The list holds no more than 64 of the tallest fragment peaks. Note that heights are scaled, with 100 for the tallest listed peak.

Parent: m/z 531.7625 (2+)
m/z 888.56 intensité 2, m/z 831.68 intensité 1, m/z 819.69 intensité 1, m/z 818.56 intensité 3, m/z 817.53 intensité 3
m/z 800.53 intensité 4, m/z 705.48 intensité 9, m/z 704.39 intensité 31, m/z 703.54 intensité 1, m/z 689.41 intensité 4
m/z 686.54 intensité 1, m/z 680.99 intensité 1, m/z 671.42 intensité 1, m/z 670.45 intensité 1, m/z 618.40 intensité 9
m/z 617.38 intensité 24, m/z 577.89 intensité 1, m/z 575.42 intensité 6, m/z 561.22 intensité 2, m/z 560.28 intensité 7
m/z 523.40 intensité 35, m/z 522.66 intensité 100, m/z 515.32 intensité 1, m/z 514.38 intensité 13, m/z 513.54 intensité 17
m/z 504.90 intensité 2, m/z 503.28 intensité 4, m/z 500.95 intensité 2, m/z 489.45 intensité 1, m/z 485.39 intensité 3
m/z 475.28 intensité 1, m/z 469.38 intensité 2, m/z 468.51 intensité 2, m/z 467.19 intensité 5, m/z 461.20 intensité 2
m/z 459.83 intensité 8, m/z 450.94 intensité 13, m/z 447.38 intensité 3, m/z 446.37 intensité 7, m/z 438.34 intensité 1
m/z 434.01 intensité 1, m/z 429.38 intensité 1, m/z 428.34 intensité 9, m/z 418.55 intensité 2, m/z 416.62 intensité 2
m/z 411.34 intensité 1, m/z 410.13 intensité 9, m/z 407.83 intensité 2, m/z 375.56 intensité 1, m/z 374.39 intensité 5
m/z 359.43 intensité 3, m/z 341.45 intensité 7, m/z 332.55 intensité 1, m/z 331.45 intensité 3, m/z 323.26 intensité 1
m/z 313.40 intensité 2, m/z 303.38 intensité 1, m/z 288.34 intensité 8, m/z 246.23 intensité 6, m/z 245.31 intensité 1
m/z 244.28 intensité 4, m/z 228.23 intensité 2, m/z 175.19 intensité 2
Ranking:
- SGTLSGGEAQR | firm
Modified residues: none; Formula: C41H71N15O18; Calculated mass: 1061.5102 Da; Bonds covered: 5 of 10; Neutral mass: 1061.510 Da; Residues whose order the peaks leave open: S1-G2, G6-E8, A9-R11
Explained peaks:
b3-18	228.23
b3	246.23
b4-18	341.45
b4	359.43
y3	374.39
y3 13C	375.56
b5-18	428.34
b5-18 13C	429.38
b5	446.37
b5 13C	447.38
y9-18^2	450.94
y9^2	459.83
p-18^2	522.66
y6	617.38
y6 13C	618.40
b8	689.41
y7	704.39
y7 13C	705.48
y8-17	800.53
y8	817.53

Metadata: The study's record names Bathymodiolus thermophilus and Bathymodiolus azoricus. Digest: trypsin. Expect fragment mass errors of up to 0.5 m/z.